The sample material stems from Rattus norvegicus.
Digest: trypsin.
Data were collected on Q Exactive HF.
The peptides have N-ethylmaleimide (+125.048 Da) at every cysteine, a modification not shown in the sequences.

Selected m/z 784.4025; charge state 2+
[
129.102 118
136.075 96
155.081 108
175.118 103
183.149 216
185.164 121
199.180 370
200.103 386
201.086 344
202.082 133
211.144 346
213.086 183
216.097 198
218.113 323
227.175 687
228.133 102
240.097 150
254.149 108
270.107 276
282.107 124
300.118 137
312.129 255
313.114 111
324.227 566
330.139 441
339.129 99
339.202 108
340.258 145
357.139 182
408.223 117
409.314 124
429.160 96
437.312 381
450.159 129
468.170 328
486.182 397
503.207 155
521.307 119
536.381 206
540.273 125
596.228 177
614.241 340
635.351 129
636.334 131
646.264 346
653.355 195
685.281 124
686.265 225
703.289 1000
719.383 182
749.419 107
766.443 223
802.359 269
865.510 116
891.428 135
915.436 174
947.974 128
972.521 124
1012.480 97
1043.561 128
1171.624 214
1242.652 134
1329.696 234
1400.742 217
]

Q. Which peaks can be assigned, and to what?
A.
ion	m/z
y2	218.113
y6	646.264
y7	703.289
y8	802.359
y9	915.436
b2	202.082
b3	330.139
b5	540.273
b6	653.355
b7	766.443
b8	865.510
y2-H2O	200.103
y2-NH3	201.086
y7-H2O	685.281
y7-NH3	686.265
b3-H2O	312.129
b3-NH3	313.114
b6-H2O	635.351
b6-NH3	636.334
b7-NH3	749.419
internal-VGP	254.149
internal-GPD	270.107
internal-PDS-H2O	282.107
internal-PDS	300.118
internal-PLL	324.227
internal-QPL	339.202
internal-LLL	340.258
internal-GPDS	357.139
internal-PDSE	429.160
internal-PLLL	437.312
internal-PLLLV	536.381

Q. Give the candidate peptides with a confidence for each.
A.
  NSQPLLLVGPDSEQA | 99%

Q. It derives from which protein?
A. Tripartite motif-containing protein 72 (Trim72, A0JPQ4), residues 463 to 477.

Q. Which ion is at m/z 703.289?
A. The ion at m/z 703.289 is y7, corresponding to the last 7 residues (GPDSEQA), charge 1+.